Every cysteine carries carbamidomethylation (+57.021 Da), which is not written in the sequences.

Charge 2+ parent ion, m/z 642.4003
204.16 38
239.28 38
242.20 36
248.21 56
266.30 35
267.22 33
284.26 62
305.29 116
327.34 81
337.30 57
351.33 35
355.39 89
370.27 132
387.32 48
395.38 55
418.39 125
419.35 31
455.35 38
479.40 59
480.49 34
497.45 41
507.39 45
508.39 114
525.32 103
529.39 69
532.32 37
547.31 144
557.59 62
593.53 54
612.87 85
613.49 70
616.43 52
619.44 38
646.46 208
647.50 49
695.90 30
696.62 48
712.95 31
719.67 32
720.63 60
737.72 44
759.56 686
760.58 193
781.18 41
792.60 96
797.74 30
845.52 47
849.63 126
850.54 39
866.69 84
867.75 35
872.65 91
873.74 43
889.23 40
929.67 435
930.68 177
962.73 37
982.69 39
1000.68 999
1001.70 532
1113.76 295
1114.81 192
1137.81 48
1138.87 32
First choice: (+42.01)-KLAGILVELTGK [highly likely]
PTMs: acetylation on the N-terminus
Monoisotopic mass: 1282.7860 Da
Precursor error: +0.0 ppm
Matched intensity: 83%
Bonds covered: 11 of 11
From protein: Bifunctional ligase/repressor BirA (birA, P06709)
Location: 183-194
Species: Escherichia coli
Neutral mass: 1282.786 Da
Matched peaks: y2 = 204.16; y3 = 305.29; y4 = 418.39; y5 = 547.31; y6 = 646.46; y7 = 759.56; y8 = 872.65; y9 = 929.67; y10 = 1000.68; y11 = 1113.76; y11^2 = 557.59; b2 = 284.26; b3 = 355.39; b5 = 525.32; b7 = 737.72; b8 = 866.69; b11 = 1137.81; y5-H2O = 529.39; y10-H2O = 982.69; b2-H2O = 266.30; b3-H2O = 337.30; b4-NH3 = 395.38; b5-H2O = 507.39; b5-NH3 = 508.39; b7-H2O = 719.67; b7-NH3 = 720.63; b8-NH3 = 849.63; b9-NH3 = 962.73; a3 = 327.34; a5 = 497.45; y4 M+1 = 419.35; y6 M+1 = 647.50; y7 M+1 = 760.58; b8-NH3 M+1 = 850.54; b8 M+1 = 867.75; y8 M+1 = 873.74; y9 M+1 = 930.68; y10 M+1 = 1001.70; y11 M+1 = 1114.81; b11 M+1 = 1138.87

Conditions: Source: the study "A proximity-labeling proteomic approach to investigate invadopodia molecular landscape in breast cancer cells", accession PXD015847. The sample analysed here came from Homo sapiens. Experimental condition: strain: MDA-MB-231; material: cells; extract: avidin pulldown of biotinylated proteins. Protease used: trypsin. The instrument used was LTQ Orbitrap Velos. The fragment scans are low resolution (about ±0.5 m/z).